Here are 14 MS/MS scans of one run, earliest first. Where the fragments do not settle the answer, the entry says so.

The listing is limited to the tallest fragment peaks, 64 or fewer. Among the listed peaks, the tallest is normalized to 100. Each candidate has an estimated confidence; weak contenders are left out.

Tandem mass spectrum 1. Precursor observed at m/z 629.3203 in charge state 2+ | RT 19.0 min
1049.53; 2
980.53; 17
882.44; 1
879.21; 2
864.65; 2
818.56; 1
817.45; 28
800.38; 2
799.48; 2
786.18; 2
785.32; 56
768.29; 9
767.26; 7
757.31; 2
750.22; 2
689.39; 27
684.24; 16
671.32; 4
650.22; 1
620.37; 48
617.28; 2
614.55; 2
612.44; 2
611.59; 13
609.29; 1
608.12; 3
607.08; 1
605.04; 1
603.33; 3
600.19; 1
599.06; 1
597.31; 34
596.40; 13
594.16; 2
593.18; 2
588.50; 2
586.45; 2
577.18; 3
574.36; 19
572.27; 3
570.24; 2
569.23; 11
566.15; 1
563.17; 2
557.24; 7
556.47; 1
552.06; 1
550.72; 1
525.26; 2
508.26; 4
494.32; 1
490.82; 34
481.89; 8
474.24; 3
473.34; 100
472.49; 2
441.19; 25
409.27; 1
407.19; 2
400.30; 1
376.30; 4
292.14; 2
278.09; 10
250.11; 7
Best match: NYYQDTPK(tmt) [0.99]
Modifications: a TMT 6/10/11-plex tag on K8; Calculated mass: 1256.6240 Da; Observed mass: 1256.626 Da
Fragment assignments: y1 376.30 | y2 473.34 | y3 574.36 | y4 689.39 | y5 817.45 | y6 980.53 | y6²⁺ 490.82 | y7²⁺ 572.27 | b2 278.09 | b3 441.19 | b4 569.23 | b5 684.24 | b6 785.32 | y4-H2O 671.32 | y5-H2O 799.48 | y5-NH3 800.38 | y6-H2O²⁺ 481.89 | b6-H2O 767.26 | b6-NH3 768.29 | a2 250.11 | parent-H2O²⁺ 620.37 | y2 isotope 474.24 | b4 isotope 570.24 | b6 isotope 786.18 | y5 isotope 818.56

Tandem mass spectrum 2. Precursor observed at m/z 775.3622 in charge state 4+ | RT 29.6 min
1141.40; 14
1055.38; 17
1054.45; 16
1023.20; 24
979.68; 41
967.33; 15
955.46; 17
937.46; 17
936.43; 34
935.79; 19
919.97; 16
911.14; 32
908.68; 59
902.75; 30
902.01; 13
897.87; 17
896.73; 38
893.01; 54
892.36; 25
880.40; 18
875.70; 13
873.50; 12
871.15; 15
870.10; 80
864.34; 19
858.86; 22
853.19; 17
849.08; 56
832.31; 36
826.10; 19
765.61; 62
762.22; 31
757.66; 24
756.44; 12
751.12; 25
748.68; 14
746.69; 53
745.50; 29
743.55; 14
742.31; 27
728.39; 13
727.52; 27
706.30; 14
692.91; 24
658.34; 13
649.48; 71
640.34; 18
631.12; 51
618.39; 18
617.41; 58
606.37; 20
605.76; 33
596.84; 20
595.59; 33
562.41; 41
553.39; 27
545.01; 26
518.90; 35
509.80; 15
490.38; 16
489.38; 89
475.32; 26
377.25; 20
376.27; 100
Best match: (tmt)-M(ox)AEESSSSSSSSS(ph)PTAATSQQQQLK(tmt) [0.30]; alternatively (tmt)-M(ox)AEESSSSS(ph)SSSSPTAATSQQQQLK(tmt) [0.15]; alternatively (tmt)-M(ox)AEESSSSSS(ph)SSSPTAATSQQQQLK(tmt) [0.10]; alternatively (tmt)-M(ox)AEESSSS(ph)SSSSSPTAATSQQQQLK(tmt) [0.10]; alternatively anything else [0.35]
Localization is not certain.
Observed mass: 3097.420 Da
Fragment assignments, assuming the first: y1 376.27 | y2 489.38 | y3 617.41 | y4 745.50 | y5 873.50 | y7²⁺ 545.01 | y8²⁺ 595.59 | y9²⁺ 631.12 | y12²⁺ 765.61 | y13²⁺ 849.08 | y14²⁺ 892.36 | y15²⁺ 936.43 | y16²⁺ 979.68 | y17²⁺ 1023.20 | b4 706.30 | b6 880.40 | b7 967.33 | b8 1054.45 | b9 1141.40 | b16²⁺ 919.97 | b17²⁺ 955.46 | y4-H2O 727.52 | b12-H2O²⁺ 692.91 | b16-H2O²⁺ 911.14 | parent-H3PO4⁴⁺ 751.12 | y2 isotope 490.38 | y3 isotope 618.39 | y4-H2O isotope 728.39

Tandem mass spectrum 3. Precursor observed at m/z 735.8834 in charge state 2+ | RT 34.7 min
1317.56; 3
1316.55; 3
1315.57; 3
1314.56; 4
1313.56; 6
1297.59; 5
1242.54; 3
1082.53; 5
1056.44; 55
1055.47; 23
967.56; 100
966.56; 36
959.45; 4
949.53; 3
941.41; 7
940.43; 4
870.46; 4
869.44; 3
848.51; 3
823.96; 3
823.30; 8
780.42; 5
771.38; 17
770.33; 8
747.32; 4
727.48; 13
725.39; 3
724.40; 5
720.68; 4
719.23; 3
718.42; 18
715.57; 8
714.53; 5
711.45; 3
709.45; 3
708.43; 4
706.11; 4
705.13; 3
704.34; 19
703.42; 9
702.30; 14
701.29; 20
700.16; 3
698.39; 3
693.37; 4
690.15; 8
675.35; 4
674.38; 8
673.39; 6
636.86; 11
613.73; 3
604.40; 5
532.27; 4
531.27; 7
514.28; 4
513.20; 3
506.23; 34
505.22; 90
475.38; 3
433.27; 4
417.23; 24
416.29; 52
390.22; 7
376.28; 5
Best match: (tmt)-C(cam)DPVPAAN(deam)GAIR [0.99]
Modifications: a TMT 6/10/11-plex tag on the N-terminus, carbamidomethylation on C1 and deamidation on N8; Calculated mass: 1469.7500 Da; Observed mass: 1469.752 Da
Fragment assignments: y4 416.29 | y5 531.27 | y8 770.33 | y10 966.56 | b1 390.22 | b2 505.22 | b4 701.29 | b7 940.43 | b8 1055.47 | y5-H2O 513.20 | y5-NH3 514.28 | y10-NH3 949.53 | b5-H2O 780.42 | b2 isotope 506.23

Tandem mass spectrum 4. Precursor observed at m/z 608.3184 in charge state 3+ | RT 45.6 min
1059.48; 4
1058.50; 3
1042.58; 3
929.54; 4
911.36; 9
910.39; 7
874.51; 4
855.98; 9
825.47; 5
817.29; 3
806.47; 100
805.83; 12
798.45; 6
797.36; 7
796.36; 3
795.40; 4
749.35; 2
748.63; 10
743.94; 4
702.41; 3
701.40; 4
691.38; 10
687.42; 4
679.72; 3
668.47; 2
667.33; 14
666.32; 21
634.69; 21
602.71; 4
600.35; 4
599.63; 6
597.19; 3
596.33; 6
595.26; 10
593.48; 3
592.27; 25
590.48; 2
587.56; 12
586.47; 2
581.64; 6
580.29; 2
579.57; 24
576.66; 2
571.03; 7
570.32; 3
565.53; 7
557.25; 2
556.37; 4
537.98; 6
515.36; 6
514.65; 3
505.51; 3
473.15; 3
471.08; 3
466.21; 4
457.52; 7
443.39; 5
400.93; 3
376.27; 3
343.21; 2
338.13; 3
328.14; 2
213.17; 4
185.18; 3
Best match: IVDDLK(tmt)DEAEQYR [0.99]
Modifications: a TMT 6/10/11-plex tag on K6; Calculated mass: 1821.9311 Da; Observed mass: 1821.933 Da
Fragment assignments: y2 338.13 | y3 466.21 | y4 595.26 | y5 666.32 | y6 795.40 | y7 910.39 | y8²⁺ 634.69 | y10²⁺ 748.63 | y11²⁺ 805.83 | b2 213.17 | b3 328.14 | b5 556.37 | b6²⁺ 457.52 | b8²⁺ 579.57 | a2 185.18

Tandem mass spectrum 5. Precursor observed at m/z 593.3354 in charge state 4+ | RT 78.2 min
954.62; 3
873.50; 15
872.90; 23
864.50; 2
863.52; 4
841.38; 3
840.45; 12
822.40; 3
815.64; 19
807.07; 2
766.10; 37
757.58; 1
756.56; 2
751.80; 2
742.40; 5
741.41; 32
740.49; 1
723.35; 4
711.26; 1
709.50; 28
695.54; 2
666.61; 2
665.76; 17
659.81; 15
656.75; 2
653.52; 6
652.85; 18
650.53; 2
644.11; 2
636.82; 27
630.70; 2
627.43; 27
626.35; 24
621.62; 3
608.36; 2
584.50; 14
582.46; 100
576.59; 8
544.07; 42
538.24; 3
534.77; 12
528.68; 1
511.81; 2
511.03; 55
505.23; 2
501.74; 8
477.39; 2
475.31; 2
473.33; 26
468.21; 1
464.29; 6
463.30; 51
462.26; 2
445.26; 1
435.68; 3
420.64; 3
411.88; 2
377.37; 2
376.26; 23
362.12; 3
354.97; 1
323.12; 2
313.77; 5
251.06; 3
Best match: (tmt)-SLTLNTNHGHILVDYSK(tmt) [0.99]
Modifications: a TMT 6/10/11-plex tag on the N-terminus and a TMT 6/10/11-plex tag on K17; Calculated mass: 2369.3109 Da; Observed mass: 2369.312 Da; Peptide ends: one end was not made by the enzyme
Fragment assignments: y1 376.26 | y2 463.30 | y3 626.35 | y3²⁺ 313.77 | y4 741.41 | y5 840.45 | y6²⁺ 477.39 | b9²⁺ 584.50 | b10²⁺ 652.85 | b11²⁺ 709.50 | b11³⁺ 473.33 | b12²⁺ 766.10 | b12³⁺ 511.03 | b13²⁺ 815.64 | b13³⁺ 544.07 | b14²⁺ 872.90 | b14³⁺ 582.46 | b15²⁺ 954.62 | b15³⁺ 636.82 | b16³⁺ 665.76 | y4-H2O 723.35 | y5-H2O 822.40 | y1 isotope 377.37 | y2 isotope 464.29 | y4 isotope 742.40 | y5 isotope 841.38

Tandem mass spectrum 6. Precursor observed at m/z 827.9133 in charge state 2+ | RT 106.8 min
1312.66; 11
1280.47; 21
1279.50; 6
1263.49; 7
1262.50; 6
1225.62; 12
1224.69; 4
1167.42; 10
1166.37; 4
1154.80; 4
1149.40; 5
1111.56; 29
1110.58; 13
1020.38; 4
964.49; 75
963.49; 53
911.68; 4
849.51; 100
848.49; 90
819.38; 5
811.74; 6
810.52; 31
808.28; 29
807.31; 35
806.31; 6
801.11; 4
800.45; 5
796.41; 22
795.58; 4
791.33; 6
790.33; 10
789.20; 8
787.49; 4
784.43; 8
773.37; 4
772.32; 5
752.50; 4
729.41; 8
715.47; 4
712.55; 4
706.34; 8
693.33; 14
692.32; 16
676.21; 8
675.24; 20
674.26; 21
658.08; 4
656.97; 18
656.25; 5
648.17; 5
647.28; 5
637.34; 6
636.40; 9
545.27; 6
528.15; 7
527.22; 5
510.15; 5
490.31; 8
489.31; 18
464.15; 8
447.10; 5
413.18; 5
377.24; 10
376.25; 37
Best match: EDVSNFDPDFIK(tmt) [0.99]
Modifications: a TMT 6/10/11-plex tag on K12; Calculated mass: 1653.8089 Da; Observed mass: 1653.812 Da
Fragment assignments: y1 376.25 | y2 489.31 | y3 636.40 | y5 848.49 | y6 963.49 | y7 1110.58 | y8 1224.69 | b5 545.27 | b6 692.32 | b7 807.31 | b10 1166.37 | b11 1279.50 | b4-H2O 413.18 | b5-H2O 527.22 | b5-NH3 528.15 | b6-H2O 674.26 | b7-H2O 789.20 | b7-NH3 790.33 | b10-NH3 1149.40 | b11-NH3 1262.50 | y1 isotope 377.24 | b7-NH3 isotope 791.33

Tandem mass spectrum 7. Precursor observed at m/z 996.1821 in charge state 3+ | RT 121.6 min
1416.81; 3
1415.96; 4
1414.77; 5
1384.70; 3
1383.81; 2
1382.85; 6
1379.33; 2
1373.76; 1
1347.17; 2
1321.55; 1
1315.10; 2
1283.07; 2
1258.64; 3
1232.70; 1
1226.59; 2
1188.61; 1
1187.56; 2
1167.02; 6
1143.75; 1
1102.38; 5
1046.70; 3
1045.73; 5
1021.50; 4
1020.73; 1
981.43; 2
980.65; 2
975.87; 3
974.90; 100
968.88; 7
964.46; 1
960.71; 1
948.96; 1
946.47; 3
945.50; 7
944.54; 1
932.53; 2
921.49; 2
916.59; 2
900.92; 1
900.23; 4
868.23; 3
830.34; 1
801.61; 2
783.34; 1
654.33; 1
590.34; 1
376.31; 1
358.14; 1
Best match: (tmt)-QITEEDLEGK(tmt)TEEEIEMM(ox)K(tmt) as its M+1 isotope [0.55]; alternatively (tmt)-QITEEDLEGK(tmt)TEEEIEM(ox)MK(tmt) as its M+1 isotope [0.45]
Localization is not certain.
Observed mass: 2985.524 Da (M+1 peak)
Fragment assignments, assuming the first: y9 1384.70 | y11²⁺ 900.23 | y13²⁺ 1021.50 | b6 945.50 | b12²⁺ 916.59 | b14²⁺ 1045.73 | b15²⁺ 1102.38 | b9-H2O 1226.59 | b6 isotope 946.47

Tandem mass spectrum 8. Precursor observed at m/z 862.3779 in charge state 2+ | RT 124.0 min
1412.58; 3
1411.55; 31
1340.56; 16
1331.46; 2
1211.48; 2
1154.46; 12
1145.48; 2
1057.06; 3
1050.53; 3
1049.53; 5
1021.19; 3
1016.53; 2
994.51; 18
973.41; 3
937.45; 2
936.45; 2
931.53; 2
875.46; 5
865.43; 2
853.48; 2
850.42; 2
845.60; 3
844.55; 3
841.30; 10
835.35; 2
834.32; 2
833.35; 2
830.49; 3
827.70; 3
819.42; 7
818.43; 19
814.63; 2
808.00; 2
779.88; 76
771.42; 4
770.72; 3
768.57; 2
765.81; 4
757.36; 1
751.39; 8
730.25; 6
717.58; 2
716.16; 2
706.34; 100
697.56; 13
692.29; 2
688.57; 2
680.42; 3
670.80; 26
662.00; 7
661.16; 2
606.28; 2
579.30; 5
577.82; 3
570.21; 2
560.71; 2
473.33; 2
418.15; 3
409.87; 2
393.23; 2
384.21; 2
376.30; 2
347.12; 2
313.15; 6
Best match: (tmt)-YGETANEC(cam)GEAFF [0.99]
Modifications: a TMT 6/10/11-plex tag on the N-terminus and carbamidomethylation on C8; Calculated mass: 1722.7398 Da; Observed mass: 1722.741 Da; Peptide ends: one end was not made by the enzyme
Fragment assignments: y2 313.15 | y3 384.21 | y5 570.21 | y6 730.25 | y8 973.41 | y10 1145.48 | b1 393.23 | b3 579.30 | b4 680.42 | b5 751.39 | b6 865.43 | b7 994.51 | b8 1154.46 | b9 1211.48 | b10 1340.56 | b11 1411.55 | y7-H2O 841.30 | b11 isotope 1412.58

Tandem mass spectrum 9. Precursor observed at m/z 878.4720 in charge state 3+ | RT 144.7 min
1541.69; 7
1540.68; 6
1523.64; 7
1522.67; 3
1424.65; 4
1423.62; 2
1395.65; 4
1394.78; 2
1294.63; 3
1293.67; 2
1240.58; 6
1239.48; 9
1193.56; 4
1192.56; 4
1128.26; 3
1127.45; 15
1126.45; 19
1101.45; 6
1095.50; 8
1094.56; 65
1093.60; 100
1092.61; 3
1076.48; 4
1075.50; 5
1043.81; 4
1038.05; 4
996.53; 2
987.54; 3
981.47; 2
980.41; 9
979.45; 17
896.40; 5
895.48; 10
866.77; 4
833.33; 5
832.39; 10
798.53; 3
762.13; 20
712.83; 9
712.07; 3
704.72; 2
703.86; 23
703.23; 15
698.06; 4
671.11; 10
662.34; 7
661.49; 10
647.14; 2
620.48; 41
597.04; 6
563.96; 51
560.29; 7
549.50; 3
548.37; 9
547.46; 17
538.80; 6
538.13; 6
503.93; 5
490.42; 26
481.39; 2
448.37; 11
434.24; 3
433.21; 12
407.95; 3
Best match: (tmt)-NTN(deam)GSQFFITTVPTPHLDGK(tmt) [0.85]; alternatively (tmt)-N(deam)TNGSQFFITTVPTPHLDGK(tmt) [0.10]; alternatively (tmt)-NTNGSQ(deam)FFITTVPTPHLDGK(tmt) [0.05]
Localization is not certain.
Modifications: a TMT 6/10/11-plex tag on the N-terminus, deamidation on N3 and a TMT 6/10/11-plex tag on K20; Calculated mass: 2632.3903 Da; Observed mass: 2632.394 Da
Fragment assignments, assuming the first: y2 433.21 | y4 661.49 | y5 798.53 | y6 895.48 | y6²⁺ 448.37 | y7 996.53 | y8 1093.60 | y8²⁺ 547.46 | y9 1192.56 | y9²⁺ 597.04 | y10 1293.67 | y11 1394.78 | y11²⁺ 698.06 | b3 560.29 | b6 832.39 | b7 979.45 | b7²⁺ 490.42 | b8 1126.45 | b8²⁺ 563.96 | b9 1239.48 | b9²⁺ 620.48 | b10²⁺ 671.11 | b12 1540.68 | b17²⁺ 1043.81 | y8-H2O 1075.50 | b12-H2O²⁺ 762.13 | b11-H2O²⁺ or b11-NH3²⁺ 712.83 | y2 isotope 434.24 | b6 isotope 833.33 | y6 isotope 896.40 | b7 isotope 980.41 | y8-H2O isotope 1076.48 | y8 isotope 1094.56 | b8 isotope 1127.45 | b9 isotope 1240.58 | b12 isotope 1541.69

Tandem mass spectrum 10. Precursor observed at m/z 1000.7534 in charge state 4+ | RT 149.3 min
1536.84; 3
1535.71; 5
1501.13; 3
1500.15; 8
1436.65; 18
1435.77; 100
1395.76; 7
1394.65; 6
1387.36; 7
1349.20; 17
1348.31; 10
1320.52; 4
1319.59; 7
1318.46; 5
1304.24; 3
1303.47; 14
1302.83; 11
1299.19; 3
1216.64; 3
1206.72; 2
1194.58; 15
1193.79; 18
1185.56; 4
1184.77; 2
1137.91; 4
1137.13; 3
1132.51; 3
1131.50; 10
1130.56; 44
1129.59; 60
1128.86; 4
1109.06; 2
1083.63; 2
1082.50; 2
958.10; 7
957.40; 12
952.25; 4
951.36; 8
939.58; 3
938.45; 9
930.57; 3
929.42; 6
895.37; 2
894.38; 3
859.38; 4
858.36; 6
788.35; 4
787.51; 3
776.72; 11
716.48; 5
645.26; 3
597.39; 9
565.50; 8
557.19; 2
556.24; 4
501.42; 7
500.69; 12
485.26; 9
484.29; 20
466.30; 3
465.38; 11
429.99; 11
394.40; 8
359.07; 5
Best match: (tmt)-TAATAAAAAAEPPAPPPPPPPEEDPEQDSGPEDLPLVR as its M+2 isotope [0.75]; alternatively (tmt)-TAATAAAAAAEPPAPPPPPPPEEDPEQ(deam)DSGPEDLPLVR as its M+1 isotope [0.15]
A deamidated peptide is hard to tell from a heavier isotope of the unmodified one.
Observed mass: 3998.984 Da (M+2 peak)
Fragment assignments, assuming the first: y4 484.29 | y5 597.39 | y8 938.45 | y10 1082.50 | y14²⁺ 776.72 | y24²⁺ 1302.83 | b5 645.26 | b6 716.48 | b7 787.51 | b7²⁺ 394.40 | b8 858.36 | b8²⁺ 429.99 | b9 929.42 | b9²⁺ 465.38 | b10²⁺ 500.69 | b11 1129.59 | b14 1394.65 | y4 isotope 485.26 | b9 isotope 930.57 | y8 isotope 939.58 | b11 isotope 1130.56

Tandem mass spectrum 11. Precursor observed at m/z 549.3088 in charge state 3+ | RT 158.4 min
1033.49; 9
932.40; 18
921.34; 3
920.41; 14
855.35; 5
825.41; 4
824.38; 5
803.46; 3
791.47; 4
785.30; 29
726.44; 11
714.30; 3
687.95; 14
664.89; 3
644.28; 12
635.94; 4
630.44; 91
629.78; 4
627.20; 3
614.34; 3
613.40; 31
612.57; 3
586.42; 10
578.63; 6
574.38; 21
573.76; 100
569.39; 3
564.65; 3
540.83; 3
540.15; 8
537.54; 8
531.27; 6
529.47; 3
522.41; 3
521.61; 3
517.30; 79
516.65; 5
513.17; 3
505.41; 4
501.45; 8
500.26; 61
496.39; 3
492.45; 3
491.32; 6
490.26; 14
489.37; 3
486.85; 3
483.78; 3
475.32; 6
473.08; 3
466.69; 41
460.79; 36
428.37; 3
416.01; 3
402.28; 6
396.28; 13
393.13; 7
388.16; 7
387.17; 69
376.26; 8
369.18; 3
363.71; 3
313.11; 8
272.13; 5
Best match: (tmt)-ASGQAFELILS(fo)PR [0.90]
Modifications: a TMT 6/10/11-plex tag on the N-terminus and formylation on S11; Calculated mass: 1644.9038 Da; Observed mass: 1644.905 Da
Fragment assignments: y2 272.13 | y3 387.17 | y4 500.26 | y5 613.40 | y6 726.44 | y6²⁺ 363.71 | y7²⁺ 428.37 | y11²⁺ 629.78 | b5 644.28 | b6 791.47 | b6²⁺ 396.28 | b7 920.41 | b7²⁺ 460.79 | b8 1033.49 | b8²⁺ 517.30 | b9²⁺ 573.76 | b10²⁺ 630.44 | b11²⁺ 687.95 | y3-H2O 369.18 | y4 isotope 501.45 | y5 isotope 614.34 | b7 isotope 921.34

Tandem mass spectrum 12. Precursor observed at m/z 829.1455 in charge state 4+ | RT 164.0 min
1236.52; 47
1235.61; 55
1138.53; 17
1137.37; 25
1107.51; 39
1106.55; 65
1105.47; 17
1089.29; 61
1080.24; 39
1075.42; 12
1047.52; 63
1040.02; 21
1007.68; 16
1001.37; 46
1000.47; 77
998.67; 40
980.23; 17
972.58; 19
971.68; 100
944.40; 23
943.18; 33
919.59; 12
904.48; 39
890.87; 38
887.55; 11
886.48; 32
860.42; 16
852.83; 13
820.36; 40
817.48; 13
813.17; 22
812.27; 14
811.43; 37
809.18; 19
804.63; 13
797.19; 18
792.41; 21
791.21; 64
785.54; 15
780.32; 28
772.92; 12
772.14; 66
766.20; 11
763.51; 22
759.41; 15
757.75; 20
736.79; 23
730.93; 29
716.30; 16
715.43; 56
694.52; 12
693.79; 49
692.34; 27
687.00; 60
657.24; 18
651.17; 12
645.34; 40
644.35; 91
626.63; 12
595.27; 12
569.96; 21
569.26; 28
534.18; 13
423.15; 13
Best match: no reliable match
Observed mass: 3312.553 Da

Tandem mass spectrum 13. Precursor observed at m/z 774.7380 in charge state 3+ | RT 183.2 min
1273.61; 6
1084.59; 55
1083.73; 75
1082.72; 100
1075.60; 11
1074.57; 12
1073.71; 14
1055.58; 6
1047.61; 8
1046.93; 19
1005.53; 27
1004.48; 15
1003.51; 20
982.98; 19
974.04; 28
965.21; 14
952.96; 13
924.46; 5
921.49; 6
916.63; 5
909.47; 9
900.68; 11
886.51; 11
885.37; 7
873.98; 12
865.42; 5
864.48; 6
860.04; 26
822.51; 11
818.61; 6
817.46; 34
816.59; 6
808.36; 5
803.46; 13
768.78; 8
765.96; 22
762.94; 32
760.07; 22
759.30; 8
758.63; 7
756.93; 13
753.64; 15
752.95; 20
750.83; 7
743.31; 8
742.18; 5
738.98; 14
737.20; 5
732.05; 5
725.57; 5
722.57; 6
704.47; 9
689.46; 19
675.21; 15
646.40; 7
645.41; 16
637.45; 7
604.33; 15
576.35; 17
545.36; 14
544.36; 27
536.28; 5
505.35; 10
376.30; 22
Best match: (tmt)-STGEAFVQFASQEIAEK(tmt) + a sodium ion in place of a proton (+21.982 Da) (site open) [0.90]
Observed mass: 2321.192 Da
Fragment assignments: y1 376.30 | y2 505.35 | y3 576.35 | y4 689.46 | y7 1055.58 | y9 1273.61 | y9²⁺ 637.45 | y11²⁺ 750.83 | y13²⁺ 860.04 | y14²⁺ 924.46 | y15²⁺ 952.96 | y16²⁺ 1003.51 | b4 604.33 | b7 921.49 | b13²⁺ 817.46 | b14²⁺ 873.98 | b15²⁺ 909.47 | b16²⁺ 974.04 | b13-H2O²⁺ 808.36 | b15-H2O²⁺ 900.68 | b16-H2O²⁺ 965.21 | b6 or y5-H2O 822.51 | parent-H2O³⁺ 768.78

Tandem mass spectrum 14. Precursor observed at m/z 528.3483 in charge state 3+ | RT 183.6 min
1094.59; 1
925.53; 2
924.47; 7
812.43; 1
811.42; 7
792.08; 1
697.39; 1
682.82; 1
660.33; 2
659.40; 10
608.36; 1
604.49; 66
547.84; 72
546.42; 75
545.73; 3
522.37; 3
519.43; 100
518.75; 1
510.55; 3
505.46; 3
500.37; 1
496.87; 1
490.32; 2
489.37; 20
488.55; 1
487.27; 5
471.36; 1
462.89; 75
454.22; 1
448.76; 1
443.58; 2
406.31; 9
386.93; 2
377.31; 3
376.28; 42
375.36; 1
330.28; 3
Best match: (tmt)-SAVPLNLIGLK(tmt) [0.99]
Modifications: a TMT 6/10/11-plex tag on the N-terminus and a TMT 6/10/11-plex tag on K11; Calculated mass: 1582.0224 Da; Observed mass: 1582.023 Da; Peptide ends: one end was not made by the enzyme
Fragment assignments: y1 376.28 | y2 489.37 | y3 546.42 | y4 659.40 | y4²⁺ 330.28 | b3 487.27 | b5 697.39 | b6 811.42 | b6²⁺ 406.31 | b7 924.47 | b7²⁺ 462.89 | b8²⁺ 519.43 | b9²⁺ 547.84 | b10²⁺ 604.49 | b8-H2O²⁺ 510.55 | parent-H2O³⁺ 522.37 | y1 isotope 377.31 | y2 isotope 490.32 | y4 isotope 660.33 | b6 isotope 812.43 | b7 isotope 925.53

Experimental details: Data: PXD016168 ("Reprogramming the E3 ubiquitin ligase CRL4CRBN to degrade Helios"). In terms of species, the sample is from Homo sapiens. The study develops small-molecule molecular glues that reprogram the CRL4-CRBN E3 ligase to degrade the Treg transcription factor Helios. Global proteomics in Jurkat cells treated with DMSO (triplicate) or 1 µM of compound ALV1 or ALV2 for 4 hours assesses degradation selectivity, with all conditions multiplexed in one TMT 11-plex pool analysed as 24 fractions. Sample details: run type: fraction series; strain: Jurkat; material: cells; health: T-cell acute lymphoblastic leukemia cell line; time: 4 hours; tmt channels: vehicle (DMSO) x3, ALV1 1 µM, ALV2 1 µM; fraction: 6. Proteolysis was carried out with trypsin. Fragmentation: CID; instrument: Orbitrap Fusion Lumos. Fragment m/z values are accurate only to about 0.5.